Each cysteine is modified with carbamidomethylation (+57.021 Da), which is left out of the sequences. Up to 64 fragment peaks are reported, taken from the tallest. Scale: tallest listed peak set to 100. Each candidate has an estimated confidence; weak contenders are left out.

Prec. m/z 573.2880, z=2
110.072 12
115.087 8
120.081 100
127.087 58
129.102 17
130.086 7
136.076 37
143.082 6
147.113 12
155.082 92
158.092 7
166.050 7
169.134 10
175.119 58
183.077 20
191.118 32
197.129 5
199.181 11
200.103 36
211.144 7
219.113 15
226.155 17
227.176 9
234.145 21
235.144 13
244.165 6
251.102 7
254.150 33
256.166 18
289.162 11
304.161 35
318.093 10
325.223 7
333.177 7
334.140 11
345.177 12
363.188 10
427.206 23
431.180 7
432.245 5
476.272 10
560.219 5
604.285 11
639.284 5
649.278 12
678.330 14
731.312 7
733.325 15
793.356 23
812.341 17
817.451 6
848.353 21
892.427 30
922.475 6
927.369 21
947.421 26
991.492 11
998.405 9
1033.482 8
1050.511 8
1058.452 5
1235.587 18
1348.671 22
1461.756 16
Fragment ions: 127.087 [a(2)], 129.102 [y(1)-H2O], 130.086 [y(1)-NH3], 147.113 [y(1)], 155.082 [b(2)], 226.155 [a(3)], 234.145 [y(2)], 254.150 [b(3)], 318.093 [int DSD], 345.177 [y(3)-H2O], 363.188 [y(3)], 431.180 [int DSDL], 476.272 [y(4)], 678.330 [y(6)], 793.356 [y(7)], 892.427 [y(8)], 991.492 [y(9)]
Candidate: GPVVDSDLESK, confident, 99%
Mods: none
Precursor error: +0.2 ppm
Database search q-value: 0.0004

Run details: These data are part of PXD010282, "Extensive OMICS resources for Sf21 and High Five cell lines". Species in the dataset: Spodoptera frugiperda and Trichoplusia ni. Recorded for this sample: strain: Sf21; material: cells; extract: tryptic peptides, high pH reversed-phase prefractionated; method: MaxQuant Andromeda peak list, HCD FTMS. Digestion was done with trypsin. Where isotope peaks gave a fragment's charge, it was converted to its singly charged m/z.